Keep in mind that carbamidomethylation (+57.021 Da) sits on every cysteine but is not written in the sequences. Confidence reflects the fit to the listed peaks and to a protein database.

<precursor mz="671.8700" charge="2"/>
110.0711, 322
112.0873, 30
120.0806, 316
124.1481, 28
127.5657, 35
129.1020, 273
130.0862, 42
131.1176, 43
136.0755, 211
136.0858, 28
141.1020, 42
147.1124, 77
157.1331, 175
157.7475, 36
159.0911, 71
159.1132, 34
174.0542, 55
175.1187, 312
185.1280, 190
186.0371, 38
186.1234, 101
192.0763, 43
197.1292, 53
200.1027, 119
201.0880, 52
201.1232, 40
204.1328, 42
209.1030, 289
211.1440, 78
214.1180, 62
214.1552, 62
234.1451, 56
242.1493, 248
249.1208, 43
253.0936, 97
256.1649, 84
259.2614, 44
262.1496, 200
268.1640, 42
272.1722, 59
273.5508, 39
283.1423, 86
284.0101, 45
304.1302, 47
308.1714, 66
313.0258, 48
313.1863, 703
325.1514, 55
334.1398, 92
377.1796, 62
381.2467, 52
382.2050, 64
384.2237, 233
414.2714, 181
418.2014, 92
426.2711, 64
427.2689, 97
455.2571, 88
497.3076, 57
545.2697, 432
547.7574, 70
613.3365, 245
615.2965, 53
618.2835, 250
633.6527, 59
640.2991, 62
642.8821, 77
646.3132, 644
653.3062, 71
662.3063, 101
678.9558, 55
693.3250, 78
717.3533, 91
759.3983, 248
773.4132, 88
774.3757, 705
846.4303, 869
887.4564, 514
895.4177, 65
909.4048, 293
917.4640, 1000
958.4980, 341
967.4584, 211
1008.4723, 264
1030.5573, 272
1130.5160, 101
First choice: IAQLASITGPQ[Deamidated]SR
Confidence: 0.99
Modified residues: deamidation on Q11
Error: +0.2 ppm
Cleavages seen: 9 of 12
Source protein: E1A-binding protein p400 (EP400, Q96L91)
Species: Homo sapiens
Neutral mass: 1341.725 Da
Order not fixed by the main ion series: I1-A2, G9-Q11
Fragment assignments: 112.0873 [immonium R-NH3], 157.1331 [a2], 175.1187 [y1], 185.1280 [b2], 262.1496 [y2], 313.1863 [b3], 384.2237 [internal-AQLA], 426.2711 [b4], 497.3076 [b5], 545.2697 [y5], 646.3132 [y6], 759.3983 [y7], 846.4303 [y8], 917.4640 [y9], 1030.5573 [y10]

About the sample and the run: The biological source of the sample is Homo sapiens. Digested with trypsin. Fragmentation by HCD.